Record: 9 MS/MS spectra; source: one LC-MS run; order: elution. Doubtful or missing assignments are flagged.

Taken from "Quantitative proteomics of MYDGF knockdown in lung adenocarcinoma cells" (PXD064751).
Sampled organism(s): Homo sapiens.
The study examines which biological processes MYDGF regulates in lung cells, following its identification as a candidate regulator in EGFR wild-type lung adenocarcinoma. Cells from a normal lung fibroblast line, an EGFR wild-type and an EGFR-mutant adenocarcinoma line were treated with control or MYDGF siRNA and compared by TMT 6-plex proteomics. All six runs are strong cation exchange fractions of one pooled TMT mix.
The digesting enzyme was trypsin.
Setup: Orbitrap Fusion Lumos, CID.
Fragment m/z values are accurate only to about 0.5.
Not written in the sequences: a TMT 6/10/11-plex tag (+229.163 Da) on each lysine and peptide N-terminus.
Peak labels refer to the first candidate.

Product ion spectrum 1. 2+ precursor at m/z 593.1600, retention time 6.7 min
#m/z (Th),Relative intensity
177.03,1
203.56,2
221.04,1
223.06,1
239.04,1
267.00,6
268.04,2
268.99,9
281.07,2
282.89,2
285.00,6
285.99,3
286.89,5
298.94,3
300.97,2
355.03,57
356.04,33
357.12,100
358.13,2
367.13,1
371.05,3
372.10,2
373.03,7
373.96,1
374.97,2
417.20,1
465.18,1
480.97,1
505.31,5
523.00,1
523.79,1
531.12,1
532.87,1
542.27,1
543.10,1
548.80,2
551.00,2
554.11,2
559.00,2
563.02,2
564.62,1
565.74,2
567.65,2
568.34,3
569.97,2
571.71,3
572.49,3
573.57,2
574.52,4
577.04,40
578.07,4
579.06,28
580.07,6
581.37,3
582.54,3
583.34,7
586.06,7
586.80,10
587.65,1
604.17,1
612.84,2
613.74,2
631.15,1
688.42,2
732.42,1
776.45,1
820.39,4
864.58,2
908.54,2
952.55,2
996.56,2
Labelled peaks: no ion series assigned
Sequence: unassigned

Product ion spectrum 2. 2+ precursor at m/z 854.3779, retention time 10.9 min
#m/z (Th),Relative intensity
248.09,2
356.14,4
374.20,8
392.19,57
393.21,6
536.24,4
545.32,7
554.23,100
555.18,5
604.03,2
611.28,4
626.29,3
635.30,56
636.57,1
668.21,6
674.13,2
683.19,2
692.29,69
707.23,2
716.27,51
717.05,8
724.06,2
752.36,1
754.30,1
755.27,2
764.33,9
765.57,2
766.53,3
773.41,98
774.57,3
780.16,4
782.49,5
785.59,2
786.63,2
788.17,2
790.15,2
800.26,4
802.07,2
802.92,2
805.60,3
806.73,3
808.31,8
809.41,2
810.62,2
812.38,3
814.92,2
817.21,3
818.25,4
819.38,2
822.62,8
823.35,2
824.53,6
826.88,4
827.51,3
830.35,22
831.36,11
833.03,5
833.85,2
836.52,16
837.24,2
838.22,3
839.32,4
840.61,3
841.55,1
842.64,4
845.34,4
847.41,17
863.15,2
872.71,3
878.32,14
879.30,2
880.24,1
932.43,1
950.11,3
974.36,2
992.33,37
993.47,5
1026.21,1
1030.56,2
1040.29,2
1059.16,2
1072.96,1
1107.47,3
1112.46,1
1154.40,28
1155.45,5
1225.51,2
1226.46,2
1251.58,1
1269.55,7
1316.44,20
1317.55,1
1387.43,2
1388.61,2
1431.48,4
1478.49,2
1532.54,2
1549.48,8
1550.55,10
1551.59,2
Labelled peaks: no ion series assigned
Sequence: unassigned

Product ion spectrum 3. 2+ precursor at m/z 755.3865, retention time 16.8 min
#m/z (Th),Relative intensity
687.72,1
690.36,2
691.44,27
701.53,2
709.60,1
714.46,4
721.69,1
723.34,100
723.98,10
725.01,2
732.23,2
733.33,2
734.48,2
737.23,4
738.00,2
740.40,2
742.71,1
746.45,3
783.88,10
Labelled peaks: 691.44 is b4; 746.45 is precursor-H2O^2
Sequence: M[Oxidation]NSLEM[Oxidation]TPAVR
Confidence: tentative, 60%
Other candidates: something else - tentative, 40%

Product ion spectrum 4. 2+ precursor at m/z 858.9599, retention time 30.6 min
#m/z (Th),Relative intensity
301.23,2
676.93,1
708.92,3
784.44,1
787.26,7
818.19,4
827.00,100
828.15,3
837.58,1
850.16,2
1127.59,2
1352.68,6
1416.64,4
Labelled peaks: 1416.64 is y12; 708.92 is y12^2; 301.23 is b1; 787.26 is b5; 1127.59 is b8
Sequence: APQM[Oxidation]NINIATWGR
Confidence: good, 90%
Theoretical neutral mass: 1715.8980 Da; Matched intensity: 14%; Organism: Homo sapiens

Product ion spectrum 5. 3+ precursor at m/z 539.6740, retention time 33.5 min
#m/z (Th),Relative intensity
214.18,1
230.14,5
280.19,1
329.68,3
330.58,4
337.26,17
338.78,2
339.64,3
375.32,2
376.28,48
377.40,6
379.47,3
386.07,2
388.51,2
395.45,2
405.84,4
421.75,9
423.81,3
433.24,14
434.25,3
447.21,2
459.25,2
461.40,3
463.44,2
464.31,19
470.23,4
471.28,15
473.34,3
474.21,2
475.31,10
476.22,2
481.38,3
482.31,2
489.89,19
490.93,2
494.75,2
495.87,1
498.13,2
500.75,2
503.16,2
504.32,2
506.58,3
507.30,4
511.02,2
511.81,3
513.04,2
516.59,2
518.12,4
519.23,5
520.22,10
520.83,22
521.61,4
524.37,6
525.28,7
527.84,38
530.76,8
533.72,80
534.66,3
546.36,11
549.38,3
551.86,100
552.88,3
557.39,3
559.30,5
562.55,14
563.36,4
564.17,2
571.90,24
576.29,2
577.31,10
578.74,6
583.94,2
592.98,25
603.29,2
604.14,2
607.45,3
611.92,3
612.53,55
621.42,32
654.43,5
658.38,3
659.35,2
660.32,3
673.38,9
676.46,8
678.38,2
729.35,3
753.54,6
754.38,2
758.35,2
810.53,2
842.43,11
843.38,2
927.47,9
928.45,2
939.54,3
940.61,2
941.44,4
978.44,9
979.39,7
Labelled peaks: 376.28 is y1; 433.24 is y2; 520.22 is y3; 577.31 is y4; 678.38 is y5; 654.43 is b4; 753.54 is b5; 810.53 is b6; 939.54 is b7; 520.83 is b8^2; 592.98 is b10^2; 621.42 is b11^2; 559.30 is y4-H2O; 612.53 is b11-H2O^2; 533.72 is precursor-H2O^3; 377.40 is y1 M+1; 434.25 is y2 M+1; 754.38 is b5 M+1; 940.61 is b7 M+1
Sequence: VVLIVGETGSGK
Confidence: firm, 99%
Theoretical neutral mass: 1615.9915 Da; Matched intensity: 39%; Organism: Homo sapiens

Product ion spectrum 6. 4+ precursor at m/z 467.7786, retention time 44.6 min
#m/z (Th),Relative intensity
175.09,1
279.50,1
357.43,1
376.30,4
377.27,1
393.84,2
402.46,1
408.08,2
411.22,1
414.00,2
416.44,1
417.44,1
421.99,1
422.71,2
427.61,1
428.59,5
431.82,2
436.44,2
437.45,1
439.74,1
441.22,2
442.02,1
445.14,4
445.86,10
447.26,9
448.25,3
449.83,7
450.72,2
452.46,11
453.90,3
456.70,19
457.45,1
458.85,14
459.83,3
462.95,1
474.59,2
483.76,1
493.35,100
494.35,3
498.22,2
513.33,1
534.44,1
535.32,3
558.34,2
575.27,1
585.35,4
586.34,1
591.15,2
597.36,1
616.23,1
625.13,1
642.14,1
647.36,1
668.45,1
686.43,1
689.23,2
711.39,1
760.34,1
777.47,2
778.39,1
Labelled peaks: no ion series assigned
Sequence: no confident match

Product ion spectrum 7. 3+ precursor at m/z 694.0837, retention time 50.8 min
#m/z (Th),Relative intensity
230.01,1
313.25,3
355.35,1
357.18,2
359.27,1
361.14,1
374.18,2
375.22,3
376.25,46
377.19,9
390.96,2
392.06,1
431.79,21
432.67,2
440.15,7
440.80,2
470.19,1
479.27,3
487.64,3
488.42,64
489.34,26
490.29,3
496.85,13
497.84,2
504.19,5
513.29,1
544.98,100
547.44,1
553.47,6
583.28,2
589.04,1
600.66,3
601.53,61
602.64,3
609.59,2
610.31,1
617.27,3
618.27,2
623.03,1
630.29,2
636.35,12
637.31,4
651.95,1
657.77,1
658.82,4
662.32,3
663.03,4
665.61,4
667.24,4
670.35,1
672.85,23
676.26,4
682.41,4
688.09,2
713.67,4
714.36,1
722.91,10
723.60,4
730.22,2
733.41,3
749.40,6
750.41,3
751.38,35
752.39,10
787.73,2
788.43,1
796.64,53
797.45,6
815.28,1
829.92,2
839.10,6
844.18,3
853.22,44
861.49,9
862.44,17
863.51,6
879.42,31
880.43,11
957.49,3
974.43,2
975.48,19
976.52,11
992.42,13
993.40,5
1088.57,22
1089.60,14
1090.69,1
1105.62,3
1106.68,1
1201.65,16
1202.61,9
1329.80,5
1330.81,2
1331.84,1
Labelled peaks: 376.25 is y1; 489.34 is y2; 636.35 is y3; 751.38 is y4; 879.42 is y5; 440.15 is y5^2; 992.42 is y6; 496.85 is y6^2; 1105.62 is y7; 553.47 is y7^2; 749.40 is b4; 862.44 is b5; 431.79 is b5^2; 975.48 is b6; 488.42 is b6^2; 1088.57 is b7; 544.98 is b7^2; 1201.65 is b8; 601.53 is b8^2; 1329.80 is b9; 722.91 is b10^2; 796.64 is b11^2; 853.22 is b12^2; 733.41 is y4-H2O; 861.49 is y5-H2O; 957.49 is b6-H2O; 479.27 is b6-H2O^2; 490.29 is y2 M+1; 637.31 is y3 M+1; 750.41 is b4 M+1; 752.39 is y4 M+1; 863.51 is b5 M+1; 880.43 is y5 M+1; 976.52 is b6 M+1; 993.40 is y6 M+1; 1089.60 is b7 M+1; 1106.68 is y7 M+1; 1202.61 is b8 M+1; 1330.81 is b9 M+1
Sequence: FPQFILLLQDM[Oxidation]LK
Confidence: firm, 99%
Theoretical neutral mass: 2079.2208 Da; Matched intensity: 83%

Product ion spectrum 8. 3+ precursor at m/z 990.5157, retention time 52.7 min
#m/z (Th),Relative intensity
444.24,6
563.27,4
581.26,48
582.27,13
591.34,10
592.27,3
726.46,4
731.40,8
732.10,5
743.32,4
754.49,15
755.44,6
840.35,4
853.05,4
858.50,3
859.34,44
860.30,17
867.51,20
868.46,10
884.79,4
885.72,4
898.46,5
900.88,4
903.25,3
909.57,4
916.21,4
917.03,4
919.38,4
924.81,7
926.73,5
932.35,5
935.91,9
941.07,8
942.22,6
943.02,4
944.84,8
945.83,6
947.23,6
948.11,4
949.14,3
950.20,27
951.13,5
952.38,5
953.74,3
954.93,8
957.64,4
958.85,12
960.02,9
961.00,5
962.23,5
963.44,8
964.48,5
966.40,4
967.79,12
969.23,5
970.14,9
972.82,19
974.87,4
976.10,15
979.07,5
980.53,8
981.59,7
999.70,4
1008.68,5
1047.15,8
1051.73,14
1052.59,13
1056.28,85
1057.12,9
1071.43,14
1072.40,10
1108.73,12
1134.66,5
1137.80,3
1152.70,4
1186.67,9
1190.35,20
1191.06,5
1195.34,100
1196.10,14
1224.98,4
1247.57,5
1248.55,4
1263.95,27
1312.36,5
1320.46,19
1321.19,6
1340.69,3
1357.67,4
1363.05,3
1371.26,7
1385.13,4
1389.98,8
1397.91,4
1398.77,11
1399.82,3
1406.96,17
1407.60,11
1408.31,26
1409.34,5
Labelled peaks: 581.26 is y5; 859.34 is y7; 1071.43 is y9; 731.40 is y12^2; 853.05 is y14^2; 909.57 is y15^2; 1108.73 is y19^2; 1190.35 is y20^2; 1263.95 is y21^2; 1320.46 is y22^2; 444.24 is b2; 591.34 is b3; 754.49 is b4; 867.51 is b5; 980.53 is b6; 1152.70 is b8; 950.20 is b14^2; 1056.28 is b16^2; 1195.34 is b18^2; 1134.66 is b8-H2O; 941.07 is b14-H2O^2; 1047.15 is b16-H2O^2; 1051.73 is b7 or y18^2; 582.27 is y5 M+1; 592.27 is b3 M+1; 755.44 is b4 M+1; 860.30 is y7 M+1; 868.46 is b5 M+1; 1072.40 is y9 M+1
Sequence: TLFYLIATLNESFRPDYDFSTAR
Confidence: firm, 99%
Theoretical neutral mass: 2968.5174 Da; Matched intensity: 55%; Organism: Homo sapiens

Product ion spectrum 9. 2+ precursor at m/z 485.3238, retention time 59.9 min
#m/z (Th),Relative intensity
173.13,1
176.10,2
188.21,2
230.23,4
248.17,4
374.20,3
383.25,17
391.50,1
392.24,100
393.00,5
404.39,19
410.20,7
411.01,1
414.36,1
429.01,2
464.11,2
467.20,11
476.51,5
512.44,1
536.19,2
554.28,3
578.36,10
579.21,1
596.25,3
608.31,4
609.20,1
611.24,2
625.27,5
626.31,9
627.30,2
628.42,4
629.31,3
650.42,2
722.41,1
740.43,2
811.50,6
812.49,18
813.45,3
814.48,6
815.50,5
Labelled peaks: no ion series assigned
Sequence: unknown